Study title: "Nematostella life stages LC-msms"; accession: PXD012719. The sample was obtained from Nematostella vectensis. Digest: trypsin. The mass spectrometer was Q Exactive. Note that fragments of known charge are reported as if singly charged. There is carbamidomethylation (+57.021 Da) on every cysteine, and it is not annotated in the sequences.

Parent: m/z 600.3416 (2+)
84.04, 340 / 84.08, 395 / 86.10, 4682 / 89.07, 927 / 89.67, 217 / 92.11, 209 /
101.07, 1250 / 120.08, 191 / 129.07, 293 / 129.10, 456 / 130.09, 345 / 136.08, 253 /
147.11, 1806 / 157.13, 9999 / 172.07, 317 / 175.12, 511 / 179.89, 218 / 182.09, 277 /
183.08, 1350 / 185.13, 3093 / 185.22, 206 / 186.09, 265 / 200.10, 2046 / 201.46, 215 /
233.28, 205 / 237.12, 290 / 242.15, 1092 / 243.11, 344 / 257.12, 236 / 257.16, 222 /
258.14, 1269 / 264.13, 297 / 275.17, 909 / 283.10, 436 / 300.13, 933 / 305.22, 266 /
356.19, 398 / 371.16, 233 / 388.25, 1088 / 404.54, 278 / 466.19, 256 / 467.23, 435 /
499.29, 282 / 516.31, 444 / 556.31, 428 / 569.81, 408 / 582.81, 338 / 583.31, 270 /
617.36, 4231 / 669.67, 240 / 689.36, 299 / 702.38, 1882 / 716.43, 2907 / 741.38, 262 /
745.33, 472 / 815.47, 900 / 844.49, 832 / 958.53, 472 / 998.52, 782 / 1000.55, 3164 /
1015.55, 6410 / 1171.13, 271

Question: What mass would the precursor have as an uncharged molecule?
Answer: Neutral mass: 1198.669 Da; formula: (m/z − 1.00728) × 2.

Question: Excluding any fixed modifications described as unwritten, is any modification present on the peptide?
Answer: Modifications to report: none.

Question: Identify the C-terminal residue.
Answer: K, lysine.

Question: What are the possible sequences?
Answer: AIGNQVTQLQK (confidence 0.99)

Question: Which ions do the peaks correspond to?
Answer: immonium Q-NH3 (84.04), immonium K-NH3 (84.08), immonium L/I (86.10), immonium Q (101.07), y1-H2O (129.10), y1-NH3 (130.09), y1 (147.11), a2 (157.13), GN internal (172.07), b2 (185.13), b3 (242.15), NQ internal (243.11), y2-H2O (257.16), y2-NH3 (258.14), y2 (275.17), GNQ internal (300.13), b4 (356.19), y3 (388.25), b5-NH3 (467.23), y4-NH3 (499.29), y4 (516.31), y10-NH3^2+ (556.31), y5 (617.36), y6 (716.43), y7 (844.49), y8 (958.53), y9-NH3 (998.52), y9 (1015.55)

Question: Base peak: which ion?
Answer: What appears at m/z 157.13 is a2, namely the first 2 residues (AI), charge 1+, minus CO.

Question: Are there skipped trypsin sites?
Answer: No missed cleavages.

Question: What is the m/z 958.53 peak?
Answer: You are looking at y8 at m/z 958.53, which corresponds to the last 8 residues (NQVTQLQK), charge 1+.